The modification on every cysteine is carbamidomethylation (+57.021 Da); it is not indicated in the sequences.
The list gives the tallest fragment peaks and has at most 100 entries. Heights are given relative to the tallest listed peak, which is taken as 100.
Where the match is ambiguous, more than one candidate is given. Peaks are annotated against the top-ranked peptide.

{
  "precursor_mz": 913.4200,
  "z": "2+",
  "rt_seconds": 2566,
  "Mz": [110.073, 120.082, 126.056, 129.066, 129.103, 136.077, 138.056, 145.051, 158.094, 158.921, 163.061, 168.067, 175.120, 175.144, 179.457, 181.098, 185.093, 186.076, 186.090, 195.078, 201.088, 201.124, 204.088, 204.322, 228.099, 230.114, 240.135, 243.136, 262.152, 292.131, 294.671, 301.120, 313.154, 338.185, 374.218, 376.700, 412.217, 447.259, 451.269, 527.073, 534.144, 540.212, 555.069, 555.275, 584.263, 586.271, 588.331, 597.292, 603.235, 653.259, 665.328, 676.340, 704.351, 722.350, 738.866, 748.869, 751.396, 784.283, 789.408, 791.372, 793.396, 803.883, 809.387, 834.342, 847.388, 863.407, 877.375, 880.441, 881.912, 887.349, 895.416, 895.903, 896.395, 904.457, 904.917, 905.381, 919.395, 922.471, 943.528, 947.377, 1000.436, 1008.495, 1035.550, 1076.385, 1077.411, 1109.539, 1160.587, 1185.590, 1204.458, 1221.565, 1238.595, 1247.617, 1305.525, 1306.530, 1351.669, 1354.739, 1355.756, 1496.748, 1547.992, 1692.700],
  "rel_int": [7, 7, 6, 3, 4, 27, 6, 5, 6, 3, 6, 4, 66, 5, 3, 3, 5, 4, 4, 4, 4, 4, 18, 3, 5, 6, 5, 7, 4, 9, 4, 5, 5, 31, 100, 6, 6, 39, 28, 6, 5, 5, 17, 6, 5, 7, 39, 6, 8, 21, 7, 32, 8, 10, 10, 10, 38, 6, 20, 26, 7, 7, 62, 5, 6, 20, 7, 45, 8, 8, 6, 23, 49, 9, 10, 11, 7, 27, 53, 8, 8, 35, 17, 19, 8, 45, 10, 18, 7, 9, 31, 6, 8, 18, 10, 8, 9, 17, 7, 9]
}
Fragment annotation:
ion	m/z
y1	175.120
y2	338.185
y3	451.269
y4	588.331
y5	751.396
y6	880.441
y7	1008.495
y8	1109.539
y8++	555.275
y9	1238.595
y10	1351.669
y10++	676.340
y1-NH3	158.094
y6-NH3	863.407
y9-NH3	1221.565
y13-NH3++	803.883
precursor-NH3++	904.917
imm(H)	110.073
imm(Y)	136.077
Possible sequences:
1. (ac)-CQGSLETQEYHLYR (near certain)
Modifications: acetylation on the N-terminus
Chemical formula: C78H116N22O27S
Theoretical neutral mass: 1824.8101 Da
Protein's organism: Homo sapiens
Precursor neutral mass: 1824.825 Da
Residues the ladder does not order: C1-S4

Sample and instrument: Sampled organism(s): Homo sapiens. Peptides were produced with trypsin as the protease. Fragmentation | HCD.